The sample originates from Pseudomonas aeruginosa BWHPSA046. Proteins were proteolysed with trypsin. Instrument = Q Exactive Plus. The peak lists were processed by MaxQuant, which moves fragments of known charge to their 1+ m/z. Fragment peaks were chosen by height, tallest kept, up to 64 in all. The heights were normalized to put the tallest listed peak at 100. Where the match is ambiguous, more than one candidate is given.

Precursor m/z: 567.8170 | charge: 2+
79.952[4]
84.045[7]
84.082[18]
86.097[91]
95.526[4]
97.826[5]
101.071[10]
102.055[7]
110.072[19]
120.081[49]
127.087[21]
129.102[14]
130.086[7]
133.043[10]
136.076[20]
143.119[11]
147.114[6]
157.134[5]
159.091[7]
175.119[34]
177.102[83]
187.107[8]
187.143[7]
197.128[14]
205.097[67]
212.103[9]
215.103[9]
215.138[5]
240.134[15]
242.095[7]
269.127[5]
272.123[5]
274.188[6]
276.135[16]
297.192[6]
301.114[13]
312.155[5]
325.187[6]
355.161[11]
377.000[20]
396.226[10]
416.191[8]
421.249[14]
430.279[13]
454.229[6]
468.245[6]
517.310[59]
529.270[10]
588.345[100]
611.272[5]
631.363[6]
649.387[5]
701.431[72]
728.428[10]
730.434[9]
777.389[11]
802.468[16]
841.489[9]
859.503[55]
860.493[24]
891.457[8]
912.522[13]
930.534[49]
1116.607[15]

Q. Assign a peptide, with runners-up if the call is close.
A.
* GFAGTLASGVVR 0.99

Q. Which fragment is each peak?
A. 86.097 is Imm-L/I, 120.081 is Imm-F, 175.119 is y1, 177.102 is a2, 187.143 is int. TL-CO, 197.128 is int. TL-H2O, 205.097 is b2, 215.138 is int. TL, 274.188 is y2, 276.135 is b3, 416.191 is b5-H2O, 421.249 is y9-H2O++, 430.279 is y4, 517.310 is y5, 529.270 is b6-H2O, 588.345 is y6, 701.431 is y7, 841.489 is y9-H2O, 859.503 is y9, 912.522 is y10-H2O, 930.534 is y10

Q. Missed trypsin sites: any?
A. Missed sites: 0.